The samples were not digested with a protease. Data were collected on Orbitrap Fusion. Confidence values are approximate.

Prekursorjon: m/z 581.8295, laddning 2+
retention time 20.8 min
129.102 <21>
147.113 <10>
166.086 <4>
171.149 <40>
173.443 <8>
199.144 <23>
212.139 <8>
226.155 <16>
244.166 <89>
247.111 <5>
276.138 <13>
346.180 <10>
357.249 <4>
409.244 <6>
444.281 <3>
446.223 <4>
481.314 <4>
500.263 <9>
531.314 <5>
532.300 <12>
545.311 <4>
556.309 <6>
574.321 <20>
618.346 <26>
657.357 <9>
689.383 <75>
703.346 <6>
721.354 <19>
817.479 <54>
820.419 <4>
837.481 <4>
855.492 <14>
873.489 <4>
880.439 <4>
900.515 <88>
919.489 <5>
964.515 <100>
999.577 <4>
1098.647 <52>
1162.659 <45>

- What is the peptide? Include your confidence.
  VVM(ox)KASSSLPK, probability 99%

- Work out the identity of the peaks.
  129.102 y_1-H2O | 147.113 y_1 | 171.149 a_2 | 199.144 b_2 | 226.155 y_2-H2O | 244.166 y_2 | 247.111 internal-VM(ox) | 276.138 internal-M(ox)K | 346.180 b_3 | 357.249 y_3 | 409.244 y_8++ | 444.281 y_4 | 481.314 b_5-CH4SO | 500.263 b_10-NH3++ | 531.314 y_5 | 532.300 y_10++ | 545.311 b_5 | 618.346 y_6 | 689.383 y_7 | 817.479 y_8 | 855.492 b_9-CH4SO | 900.515 y_9-CH4SO | 919.489 b_9 | 964.515 y_9

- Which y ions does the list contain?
  y1, y2, y3, y4, y5, y6, y7, y8, y9 and y10.